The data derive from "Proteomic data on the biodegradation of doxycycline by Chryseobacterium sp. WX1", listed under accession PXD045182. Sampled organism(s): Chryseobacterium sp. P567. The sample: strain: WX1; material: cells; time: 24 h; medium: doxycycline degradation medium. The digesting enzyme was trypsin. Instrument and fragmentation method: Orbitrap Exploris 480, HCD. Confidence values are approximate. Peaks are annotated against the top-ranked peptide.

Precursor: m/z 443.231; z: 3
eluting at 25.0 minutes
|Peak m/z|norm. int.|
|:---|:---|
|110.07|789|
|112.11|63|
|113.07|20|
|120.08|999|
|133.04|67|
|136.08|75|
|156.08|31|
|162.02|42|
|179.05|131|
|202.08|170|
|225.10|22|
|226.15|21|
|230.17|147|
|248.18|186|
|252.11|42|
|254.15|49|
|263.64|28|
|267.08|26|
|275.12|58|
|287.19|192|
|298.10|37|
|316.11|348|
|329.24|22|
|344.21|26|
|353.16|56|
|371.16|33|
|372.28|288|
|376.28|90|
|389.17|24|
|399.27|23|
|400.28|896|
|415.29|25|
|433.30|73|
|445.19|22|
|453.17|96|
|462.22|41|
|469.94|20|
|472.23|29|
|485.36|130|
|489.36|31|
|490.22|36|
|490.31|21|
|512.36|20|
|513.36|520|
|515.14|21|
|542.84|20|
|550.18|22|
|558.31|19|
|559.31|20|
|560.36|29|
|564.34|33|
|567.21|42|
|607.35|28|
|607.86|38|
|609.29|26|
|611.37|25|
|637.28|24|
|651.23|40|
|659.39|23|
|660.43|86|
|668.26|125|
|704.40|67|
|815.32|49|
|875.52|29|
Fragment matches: 179.05 -> y1, 316.11 -> y2, 453.17 -> y3, 567.21 -> y4, 668.26 -> y5, 815.32 -> y6, 287.19 -> b1, 400.28 -> b2, 513.36 -> b3, 660.43 -> b4, 875.52 -> b6, 298.10 -> y2-H2O, 550.18 -> y4-NH3, 651.23 -> y5-NH3, 372.28 -> a2, 485.36 -> a3, 252.11 -> NH internal, 275.12 -> HH internal, 353.16 -> TNH internal, 389.17 -> NHH internal, 490.22 -> TNHH internal, 110.07 -> immonium H, 120.08 -> immonium F, 133.04 -> immonium C(cam), 230.17 -> tag ion
Ranked matches:
* [TMT6plex]-GLIFTNHHC[Carbamidomethyl] 0.99
Chemical formula: C56[13C]4H91N16[15N]O15S
Calculated mass: 1326.6706 Da
Share of listed intensity explained: 77%
Residues the ladder does not order: none